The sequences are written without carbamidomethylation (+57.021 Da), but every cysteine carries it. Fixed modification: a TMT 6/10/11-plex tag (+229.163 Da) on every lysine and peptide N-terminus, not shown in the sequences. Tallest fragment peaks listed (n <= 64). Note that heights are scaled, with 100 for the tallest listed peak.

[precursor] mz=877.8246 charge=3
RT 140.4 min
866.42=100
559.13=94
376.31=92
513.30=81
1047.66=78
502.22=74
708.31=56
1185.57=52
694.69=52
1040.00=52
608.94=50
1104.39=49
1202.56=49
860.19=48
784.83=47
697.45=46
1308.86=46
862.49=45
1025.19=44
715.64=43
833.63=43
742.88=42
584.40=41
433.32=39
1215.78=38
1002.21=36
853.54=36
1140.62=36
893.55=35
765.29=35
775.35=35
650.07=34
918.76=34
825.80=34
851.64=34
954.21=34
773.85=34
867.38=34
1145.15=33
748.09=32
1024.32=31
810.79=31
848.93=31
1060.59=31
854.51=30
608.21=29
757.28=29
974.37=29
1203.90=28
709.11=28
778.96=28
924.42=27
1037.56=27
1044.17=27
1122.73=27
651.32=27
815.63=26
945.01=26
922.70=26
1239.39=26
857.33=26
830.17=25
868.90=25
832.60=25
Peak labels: {"y1": 376.31, "y2": 513.30, "y3": 584.40, "b9++": 608.21, "y4": 697.45, "y16++": 1037.56, "y8-H2O": 1122.73, "y8": 1140.62, "y18++": 1145.15}
Top hit: ISEAQNMLVLYDSLQLAHK, probability 99%
Chemical formula: C112[13C]8H197N27[15N]2O34S; Mass error: +0.5 ppm; Matched intensity: 16%; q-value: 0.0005; Protein match: DNA polymerase epsilon catalytic subunit (PAPYR_5193, A0ABQ8UNM0); Residues: 1426-1444; Protein's organism: Paratrimastix pyriformis; Precursor neutral mass: 2630.452 Da; Order not shown by the fragments: S2-E3, A4-V9, L10-Y11, D12-Q15

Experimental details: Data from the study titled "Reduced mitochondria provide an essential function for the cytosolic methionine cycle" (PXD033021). The analysed material came from Paratrimastix pyriformis. The sample: material: cells; tmt channels: differential centrifugation subcellular fractions (LOPIT). Protein cleavage by trypsin. Instrument = Orbitrap Fusion; fragmentation = CID. Expect fragment mass errors of up to 0.5 m/z.